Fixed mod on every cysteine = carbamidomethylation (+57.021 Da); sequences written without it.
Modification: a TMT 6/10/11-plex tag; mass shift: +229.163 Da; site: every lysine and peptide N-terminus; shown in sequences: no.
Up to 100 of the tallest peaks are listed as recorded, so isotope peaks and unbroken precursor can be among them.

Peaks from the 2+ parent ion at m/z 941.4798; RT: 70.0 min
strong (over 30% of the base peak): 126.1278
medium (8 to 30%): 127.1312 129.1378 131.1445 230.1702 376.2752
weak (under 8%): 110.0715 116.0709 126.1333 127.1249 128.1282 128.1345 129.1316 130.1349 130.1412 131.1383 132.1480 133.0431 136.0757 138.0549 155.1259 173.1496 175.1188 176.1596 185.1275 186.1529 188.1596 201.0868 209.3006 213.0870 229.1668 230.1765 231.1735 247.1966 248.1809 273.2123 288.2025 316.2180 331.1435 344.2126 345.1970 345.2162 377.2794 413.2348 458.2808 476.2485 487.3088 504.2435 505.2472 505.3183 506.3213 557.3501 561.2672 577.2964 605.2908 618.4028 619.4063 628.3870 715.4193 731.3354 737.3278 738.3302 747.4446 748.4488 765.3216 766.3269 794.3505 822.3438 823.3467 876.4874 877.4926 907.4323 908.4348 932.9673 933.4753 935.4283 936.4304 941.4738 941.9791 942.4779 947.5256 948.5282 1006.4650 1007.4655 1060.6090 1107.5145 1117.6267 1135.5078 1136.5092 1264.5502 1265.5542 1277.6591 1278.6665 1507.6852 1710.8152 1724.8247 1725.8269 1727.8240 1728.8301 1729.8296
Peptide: NCTCGLAEELEK (99%)
Modifications: only the fixed ones; Mass error: +3.9 ppm; Share of listed intensity explained: 88%; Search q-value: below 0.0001; Protein: Anamorsin (CIAPIN1, Q6FI81); Protein's organism: Homo sapiens; Precursor neutral mass: 1880.945 Da
Peak annotations: 126.1278 is reporter ion, 126.1333 is reporter ion, 127.1249 is reporter ion, 127.1312 is reporter ion, 128.1282 is reporter ion, 128.1345 is reporter ion, 129.1316 is reporter ion, 129.1378 is reporter ion, 130.1349 is reporter ion, 130.1412 is reporter ion, 131.1383 is reporter ion, 131.1445 is reporter ion, 132.1480 is reporter ion iso1, 133.0431 is imm. C(cam), 185.1275 is internal LA, 201.0868 is internal AE, 230.1702 is intact tag, 231.1735 is intact tag iso1, 316.2180 is a1, 331.1435 is internal CGL, 344.2126 is b1, 345.2162 is b1 iso1, 376.2752 is y1, 377.2794 is y1 iso1, 476.2485 is a2, 487.3088 is y2-H2O, 504.2435 is b2, 505.2472 is b2 iso1, 505.3183 is y2, 506.3213 is y2 iso1, 577.2964 is a3, 605.2908 is b3, 618.4028 is y3, 619.4063 is y3 iso1, 737.3278 is a4, 738.3302 is a4 iso1, 747.4446 is y4, 748.4488 is y4 iso1, 765.3216 is b4, 766.3269 is b4 iso1, 794.3505 is a5, 822.3438 is b5, 823.3467 is b5 iso1, 876.4874 is y5, 877.4926 is y5 iso1, 907.4323 is a6, 908.4348 is a6 iso1, 932.9673 is prec-NH3^2+, 933.4753 is prec-NH3^2+ iso1, 935.4283 is b6, 936.4304 is b6 iso1, 941.4738 is prec^2+, 947.5256 is y6, 948.5282 is y6 iso1, 1006.4650 is b7, 1007.4655 is b7 iso1, 1060.6090 is y7, 1107.5145 is a8, 1117.6267 is y8, 1135.5078 is b8, 1136.5092 is b8 iso1, 1264.5502 is b9, 1265.5542 is b9 iso1, 1277.6591 is y9, 1278.6665 is y9 iso1

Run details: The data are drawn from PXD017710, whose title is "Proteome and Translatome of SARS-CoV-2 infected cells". The specimen is from Homo sapiens. Sample details: run type: fraction series; material: cells; fraction: 2. Protease for the digest: trypsin. The peptide ions were fragmented by HCD; the mass spectrometer was Q Exactive HF.